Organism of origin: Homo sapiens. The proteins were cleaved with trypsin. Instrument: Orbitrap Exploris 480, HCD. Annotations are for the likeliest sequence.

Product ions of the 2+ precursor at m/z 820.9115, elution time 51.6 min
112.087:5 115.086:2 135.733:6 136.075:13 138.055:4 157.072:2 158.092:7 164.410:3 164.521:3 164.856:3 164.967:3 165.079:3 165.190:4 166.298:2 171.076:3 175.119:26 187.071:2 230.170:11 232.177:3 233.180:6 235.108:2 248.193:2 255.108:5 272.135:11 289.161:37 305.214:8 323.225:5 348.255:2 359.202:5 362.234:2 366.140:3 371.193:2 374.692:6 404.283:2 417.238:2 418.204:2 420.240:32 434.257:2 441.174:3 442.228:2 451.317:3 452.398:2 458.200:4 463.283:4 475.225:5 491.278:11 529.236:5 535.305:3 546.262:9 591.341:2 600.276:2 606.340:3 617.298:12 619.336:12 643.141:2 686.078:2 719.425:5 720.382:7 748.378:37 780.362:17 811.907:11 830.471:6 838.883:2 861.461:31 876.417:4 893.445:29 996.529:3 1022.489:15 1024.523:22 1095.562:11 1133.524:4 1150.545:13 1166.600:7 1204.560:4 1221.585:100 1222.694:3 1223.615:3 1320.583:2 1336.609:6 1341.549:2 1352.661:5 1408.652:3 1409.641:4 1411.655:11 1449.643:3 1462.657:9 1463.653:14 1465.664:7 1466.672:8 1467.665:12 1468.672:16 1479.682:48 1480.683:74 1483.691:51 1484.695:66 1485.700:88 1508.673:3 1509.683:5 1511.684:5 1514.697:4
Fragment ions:
* 112.087 = R-NH3 immonium
* 136.075 = Y immonium
* 158.092 = y1-NH3
* 175.119 = y1
* 187.071 = int GE
* 235.108 = int YA
* 272.135 = y2-NH3
* 289.161 = y2
* 305.214 = intact tag
* 371.193 = int QEL
* 418.204 = y3
* 420.240 = b1
* 442.228 = int AQEL
* 458.200 = y4-NH3
* 463.283 = a2
* 475.225 = y4
* 491.278 = b2
* 529.236 = y5-NH3
* 546.262 = y5
* 591.341 = a3
* 600.276 = y6-NH3
* 617.298 = y6
* 619.336 = b3
* 720.382 = a4
* 748.378 = b4
* 780.362 = y7
* 811.907 = precursor-H2O²⁺
* 861.461 = b5
* 876.417 = y8-NH3
* 893.445 = y8
* 996.529 = a6
* 1022.489 = y9
* 1024.523 = b6
* 1095.562 = b7
* 1133.524 = y10-NH3
* 1150.545 = y10
* 1166.600 = b8
* 1204.560 = y11-NH3
* 1221.585 = y11
* 1223.615 = b9
* 1352.661 = b10
Match: (tmtpro)-DAQELYAAGENR
Reliability: 0.99
PTMs: a TMTpro tag on the N-terminus; Molecular formula: C63[13C]7H110N18[15N]2O25; Theoretical neutral mass: 1639.8127 Da; Error: -2.6 ppm; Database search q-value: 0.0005; Organism: Homo sapiens; Observed mass: 1639.808 Da; Stretches of unproven order: none